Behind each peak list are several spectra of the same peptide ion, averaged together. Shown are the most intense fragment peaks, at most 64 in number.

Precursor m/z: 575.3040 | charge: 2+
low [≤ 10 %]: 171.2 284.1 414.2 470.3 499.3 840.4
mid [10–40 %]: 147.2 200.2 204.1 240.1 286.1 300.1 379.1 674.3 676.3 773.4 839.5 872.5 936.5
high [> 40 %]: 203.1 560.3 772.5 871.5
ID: MM[Oxidation]VVLGELGGK [about even, 50%]; or M[Oxidation]MVVLGELGGK [about even, 50%]
Same sequence; the site is what is uncertain.
Interpreted peaks (best match): y1 (147.2) | y2 (204.1) | y6 (560.3) | y8 (772.5) | y8 iso1 (773.4) | y9 (871.5) | y9 iso1 (872.5)

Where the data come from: Sample origin: Zea mays. Fragmentation mode: HCD. Fragments were measured at unit resolution, so match them within 0.5 m/z.